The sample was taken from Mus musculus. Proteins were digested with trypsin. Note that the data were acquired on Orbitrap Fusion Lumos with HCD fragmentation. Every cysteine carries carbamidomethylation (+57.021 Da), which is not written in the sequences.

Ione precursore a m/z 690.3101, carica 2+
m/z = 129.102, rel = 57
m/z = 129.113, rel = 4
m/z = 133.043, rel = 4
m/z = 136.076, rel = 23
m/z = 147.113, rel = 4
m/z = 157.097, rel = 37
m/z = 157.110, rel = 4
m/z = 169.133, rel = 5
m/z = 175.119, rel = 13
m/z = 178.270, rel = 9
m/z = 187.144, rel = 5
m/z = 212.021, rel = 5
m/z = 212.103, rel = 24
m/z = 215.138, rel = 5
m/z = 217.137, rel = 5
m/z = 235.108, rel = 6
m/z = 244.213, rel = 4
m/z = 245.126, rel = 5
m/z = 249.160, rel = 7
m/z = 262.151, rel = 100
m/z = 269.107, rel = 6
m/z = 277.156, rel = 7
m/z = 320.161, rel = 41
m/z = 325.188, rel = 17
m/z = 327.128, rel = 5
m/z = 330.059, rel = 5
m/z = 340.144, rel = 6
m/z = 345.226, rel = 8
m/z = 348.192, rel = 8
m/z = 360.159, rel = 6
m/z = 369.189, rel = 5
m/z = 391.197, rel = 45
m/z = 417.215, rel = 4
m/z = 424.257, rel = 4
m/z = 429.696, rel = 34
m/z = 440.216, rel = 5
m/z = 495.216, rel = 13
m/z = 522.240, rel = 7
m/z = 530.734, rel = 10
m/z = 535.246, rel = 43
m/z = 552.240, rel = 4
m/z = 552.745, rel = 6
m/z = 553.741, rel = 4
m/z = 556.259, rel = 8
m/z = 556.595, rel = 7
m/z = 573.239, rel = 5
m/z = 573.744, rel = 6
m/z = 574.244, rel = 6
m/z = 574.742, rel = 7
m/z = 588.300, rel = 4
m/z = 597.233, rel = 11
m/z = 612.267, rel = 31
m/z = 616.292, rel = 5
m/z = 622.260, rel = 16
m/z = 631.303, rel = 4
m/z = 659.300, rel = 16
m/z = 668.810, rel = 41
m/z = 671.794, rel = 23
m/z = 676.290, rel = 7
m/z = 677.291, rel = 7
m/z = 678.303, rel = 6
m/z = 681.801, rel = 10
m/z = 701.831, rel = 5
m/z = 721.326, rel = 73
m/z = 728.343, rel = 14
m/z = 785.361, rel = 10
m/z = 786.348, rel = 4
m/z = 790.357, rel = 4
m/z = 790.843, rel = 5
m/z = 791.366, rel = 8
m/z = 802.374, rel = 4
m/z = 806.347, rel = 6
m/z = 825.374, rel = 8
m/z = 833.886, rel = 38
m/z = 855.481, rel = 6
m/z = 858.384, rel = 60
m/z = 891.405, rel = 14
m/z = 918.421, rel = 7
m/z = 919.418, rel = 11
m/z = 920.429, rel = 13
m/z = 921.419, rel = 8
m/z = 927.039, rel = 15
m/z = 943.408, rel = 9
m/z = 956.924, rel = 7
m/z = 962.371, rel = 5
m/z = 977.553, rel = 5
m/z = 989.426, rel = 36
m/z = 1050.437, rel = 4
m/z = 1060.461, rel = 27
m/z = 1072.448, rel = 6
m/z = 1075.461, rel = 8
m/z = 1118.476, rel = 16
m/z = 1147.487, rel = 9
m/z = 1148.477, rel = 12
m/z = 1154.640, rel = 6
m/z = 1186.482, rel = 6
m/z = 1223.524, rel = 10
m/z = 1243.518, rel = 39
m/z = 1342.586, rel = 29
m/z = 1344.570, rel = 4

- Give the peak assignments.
  175.119 y1, 262.151 y2, 535.246 y5, 721.326 y6, 858.384 y7, 429.696 y7 2+, 989.426 y8, 495.216 y8 2+, 1060.461 y9, 530.734 y9 2+, 1223.524 y10, 612.267 y10 2+, 157.097 b1, 320.161 b2, 391.197 b3, 522.240 b4, 659.300 b5, 1118.476 b9, 245.126 y2-NH3, 129.102 a1, 631.303 a5, 681.801 prec-NH3 2+, 235.108 int. YA, 269.107 int. MH, 340.144 int. AMH, 129.113 imm. R, 136.076 imm. Y

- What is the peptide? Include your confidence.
  (carb)-IYAMHWGTDSR
Estimated probability: 90%

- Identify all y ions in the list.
  y1, y2, y5, y6, y7, y8, y9 and y10.